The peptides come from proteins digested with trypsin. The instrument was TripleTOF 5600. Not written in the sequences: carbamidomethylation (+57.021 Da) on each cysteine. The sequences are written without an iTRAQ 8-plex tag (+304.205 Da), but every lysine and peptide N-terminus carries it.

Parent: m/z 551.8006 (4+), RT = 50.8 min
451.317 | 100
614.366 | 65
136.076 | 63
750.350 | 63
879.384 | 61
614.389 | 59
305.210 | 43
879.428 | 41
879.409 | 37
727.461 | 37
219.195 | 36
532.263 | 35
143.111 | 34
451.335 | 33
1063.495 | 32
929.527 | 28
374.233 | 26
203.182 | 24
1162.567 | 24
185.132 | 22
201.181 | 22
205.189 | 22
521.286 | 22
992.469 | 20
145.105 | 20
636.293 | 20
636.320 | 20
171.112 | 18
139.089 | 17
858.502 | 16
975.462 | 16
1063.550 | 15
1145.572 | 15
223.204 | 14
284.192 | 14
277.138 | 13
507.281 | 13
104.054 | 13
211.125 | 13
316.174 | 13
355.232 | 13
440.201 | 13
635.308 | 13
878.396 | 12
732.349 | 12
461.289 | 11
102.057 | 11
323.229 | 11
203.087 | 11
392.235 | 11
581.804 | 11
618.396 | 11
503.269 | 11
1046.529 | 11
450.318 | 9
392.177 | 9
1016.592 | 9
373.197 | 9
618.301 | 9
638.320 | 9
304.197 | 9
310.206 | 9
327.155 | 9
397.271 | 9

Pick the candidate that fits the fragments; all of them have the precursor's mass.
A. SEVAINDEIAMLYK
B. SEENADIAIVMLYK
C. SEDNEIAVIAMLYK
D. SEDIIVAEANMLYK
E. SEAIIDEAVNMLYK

Candidate C. Counting the matched b and y ions gives 7 for A, 5 for B, 11 for C, 6 for D and 5 for E.

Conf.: near certain, 99%
Peak annotations: M immonium = 104.05, Y immonium = 136.08, tag ion = 305.21, int AVIA = 355.23, y1 = 451.32, b2-H2O = 503.27, b2 = 521.29, y2 = 614.39, b3-H2O = 618.30, b3 = 636.32, y3 = 727.46, b4-H2O = 732.35, b4 = 750.35, y4 = 858.50, b5 = 879.41, y5 = 929.53, b6-NH3 = 975.46, b6 = 992.47, b8-NH3 = 1145.57, b8 = 1162.57